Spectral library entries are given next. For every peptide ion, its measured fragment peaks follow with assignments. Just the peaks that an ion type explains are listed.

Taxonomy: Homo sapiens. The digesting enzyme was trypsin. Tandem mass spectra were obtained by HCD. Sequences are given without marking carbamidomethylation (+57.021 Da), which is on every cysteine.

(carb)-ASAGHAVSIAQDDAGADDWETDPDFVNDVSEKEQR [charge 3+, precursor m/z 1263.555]
(159.091,127) [imm(W)]
(175.119,100) [y1]
(213.087,195) [int. DP]
(303.177,195) [y2]
(359.119,110) [int. QDD]
(360.156,103) [int. PDF]
(430.155,111) [int. AQDD]
(432.219,110) [y3]
(439.204,91) [a5]
(467.199,259) [b5]
(538.237,341) [b6]
(560.313,161) [y4]
(637.302,219) [b7]
(675.838,221) [y11(2+)]
(689.309,112) [b15-NH3(2+)]
(776.387,451) [y6]
(781.871,576) [y13(2+)]
(819.406,204) [b9-H2O]
(875.455,281) [y7]
(908.455,143) [b10]
(1104.521,443) [y9]
(1203.581,102) [y10]
(1204.588,126) [y10 13C]
(1249.546,101) [b13-NH3]
(1350.655,215) [y11]
(1562.740,999) [y13]
(1677.753,165) [y14]
(1695.711,179) [b18]
Confidence in the match: 0.99